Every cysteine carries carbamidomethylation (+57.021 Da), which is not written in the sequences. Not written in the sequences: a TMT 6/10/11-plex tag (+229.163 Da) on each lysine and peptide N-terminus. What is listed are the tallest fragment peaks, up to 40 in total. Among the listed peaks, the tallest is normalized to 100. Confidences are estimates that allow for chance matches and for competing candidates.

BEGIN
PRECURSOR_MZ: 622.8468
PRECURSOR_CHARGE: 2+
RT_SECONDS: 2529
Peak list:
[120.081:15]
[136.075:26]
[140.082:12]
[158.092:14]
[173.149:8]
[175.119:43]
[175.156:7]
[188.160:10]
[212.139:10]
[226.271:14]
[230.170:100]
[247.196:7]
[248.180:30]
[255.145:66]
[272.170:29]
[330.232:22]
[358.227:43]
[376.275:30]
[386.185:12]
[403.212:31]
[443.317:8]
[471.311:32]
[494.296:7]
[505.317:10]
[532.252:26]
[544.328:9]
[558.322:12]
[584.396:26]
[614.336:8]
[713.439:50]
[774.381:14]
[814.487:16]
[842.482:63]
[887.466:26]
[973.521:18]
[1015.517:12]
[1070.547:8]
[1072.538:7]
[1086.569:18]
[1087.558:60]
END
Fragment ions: 175.119 = y1, 272.170 = y2, 403.212 = y3, 532.252 = y4, 774.381 = y6, 887.466 = y7, 358.227 = b1, 471.311 = b2, 584.396 = b3, 713.439 = b4, 842.482 = b5, 973.521 = b6, 158.092 = y1-NH3, 255.145 = y2-NH3, 386.185 = y3-NH3, 330.232 = a1, 443.317 = a2, 814.487 = a5, 614.336 = precursor-NH3 2+, 230.170 = intact tag
Likeliest peptide: QLLEEMPR (confidence 0.99)
Modified residues: only the fixed ones
Molecular formula: C51[13C]4H94N13[15N]O16S
Intensity explained: 67%
Backbone bonds with an ion: 7 of 7
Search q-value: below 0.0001
Observed mass: 1243.679 Da
Order taken from the database: none

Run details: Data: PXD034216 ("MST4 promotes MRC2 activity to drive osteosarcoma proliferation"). Organism: Homo sapiens. Sample conditions: strain: SaOS-2; material: osteosarcoma cells; tmt mix: MST4 overexpression and empty vector control, three replicates each. Protein digestion was performed with trypsin. Tandem mass spectra were obtained on Orbitrap Fusion by means of HCD fragmentation.